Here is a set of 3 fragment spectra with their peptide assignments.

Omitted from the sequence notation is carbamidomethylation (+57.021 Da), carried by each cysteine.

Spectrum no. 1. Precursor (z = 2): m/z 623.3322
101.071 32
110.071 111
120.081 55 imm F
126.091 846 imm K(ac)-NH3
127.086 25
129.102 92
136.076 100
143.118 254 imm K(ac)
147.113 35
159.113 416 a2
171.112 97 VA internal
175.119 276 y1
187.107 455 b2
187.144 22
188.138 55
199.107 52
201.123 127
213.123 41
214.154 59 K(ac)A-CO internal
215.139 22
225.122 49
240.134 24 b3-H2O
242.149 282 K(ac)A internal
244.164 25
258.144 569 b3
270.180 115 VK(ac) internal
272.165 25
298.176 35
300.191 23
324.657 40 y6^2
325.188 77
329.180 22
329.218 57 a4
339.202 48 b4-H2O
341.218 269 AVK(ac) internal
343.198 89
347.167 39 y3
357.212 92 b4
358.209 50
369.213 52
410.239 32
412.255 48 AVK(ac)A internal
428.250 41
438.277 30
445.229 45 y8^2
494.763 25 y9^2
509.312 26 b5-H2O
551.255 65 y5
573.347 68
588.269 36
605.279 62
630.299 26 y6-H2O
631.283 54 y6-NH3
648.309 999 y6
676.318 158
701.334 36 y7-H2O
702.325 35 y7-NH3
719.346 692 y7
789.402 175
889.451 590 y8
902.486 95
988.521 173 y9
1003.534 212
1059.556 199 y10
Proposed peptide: SVAVK(ac)APGFGDR [99%]
Mods: acetylation on K5
Chemical formula: C55H88N16O17
Precursor error: -1.2 ppm

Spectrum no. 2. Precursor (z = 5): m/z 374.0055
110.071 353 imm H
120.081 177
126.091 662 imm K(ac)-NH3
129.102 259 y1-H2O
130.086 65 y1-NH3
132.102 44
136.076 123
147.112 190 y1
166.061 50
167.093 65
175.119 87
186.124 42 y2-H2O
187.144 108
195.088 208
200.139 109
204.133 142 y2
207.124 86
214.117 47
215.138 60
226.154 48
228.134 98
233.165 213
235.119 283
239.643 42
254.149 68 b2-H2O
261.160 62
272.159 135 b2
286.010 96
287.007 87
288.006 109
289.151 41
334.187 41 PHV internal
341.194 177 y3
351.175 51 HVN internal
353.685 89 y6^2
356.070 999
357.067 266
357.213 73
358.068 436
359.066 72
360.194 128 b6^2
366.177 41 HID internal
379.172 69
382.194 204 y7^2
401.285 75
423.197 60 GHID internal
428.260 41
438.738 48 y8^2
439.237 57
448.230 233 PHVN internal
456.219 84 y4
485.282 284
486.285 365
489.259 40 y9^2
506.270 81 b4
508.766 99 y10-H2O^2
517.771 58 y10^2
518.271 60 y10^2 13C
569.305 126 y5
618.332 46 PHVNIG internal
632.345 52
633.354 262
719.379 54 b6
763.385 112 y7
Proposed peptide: TK(ac)PHVNIGTIGHIDHGK [99%]
Mods: acetylation on K2
Chemical formula: C82H132N26O24
Precursor error: +0.2 ppm

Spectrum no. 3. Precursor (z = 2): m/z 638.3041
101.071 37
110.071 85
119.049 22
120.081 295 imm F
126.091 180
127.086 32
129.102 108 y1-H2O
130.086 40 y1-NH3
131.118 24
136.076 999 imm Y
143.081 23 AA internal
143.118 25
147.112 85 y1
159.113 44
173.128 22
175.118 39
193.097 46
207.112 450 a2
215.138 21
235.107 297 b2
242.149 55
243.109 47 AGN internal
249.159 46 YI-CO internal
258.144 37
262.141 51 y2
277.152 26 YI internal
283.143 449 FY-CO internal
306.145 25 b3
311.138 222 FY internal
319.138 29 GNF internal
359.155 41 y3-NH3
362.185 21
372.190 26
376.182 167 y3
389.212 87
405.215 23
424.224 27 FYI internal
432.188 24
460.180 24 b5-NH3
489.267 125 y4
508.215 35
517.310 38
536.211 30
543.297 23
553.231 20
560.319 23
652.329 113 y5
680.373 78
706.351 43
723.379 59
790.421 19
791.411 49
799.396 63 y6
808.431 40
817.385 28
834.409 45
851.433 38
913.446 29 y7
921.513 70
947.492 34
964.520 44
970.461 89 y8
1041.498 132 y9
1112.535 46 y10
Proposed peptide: YAAGNFYINDK [99%]
Mods: none
Chemical formula: C59H82N14O18
Precursor error: +0.4 ppm

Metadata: The analysed material came from Streptomyces coelicolor. The study maps lysine acetylation and succinylation in Streptomyces coelicolor and tests how deleting the sirtuin-type deacylases CobB1 and CobB2 changes them. Wild type was profiled for the acetylome, and wild type, ∆SccobB1 and ∆SccobB2 were quantified in three biological replicates after antibody enrichment of acetylated or succinylated peptides. Sample details: strain: M145; material: mycelium cells; medium: TSB with 50 mM glucose; time: log phase, 2 days. enzyme=trypsin. Instrument used: Q Exactive HF-X. Fragmentation used: HCD.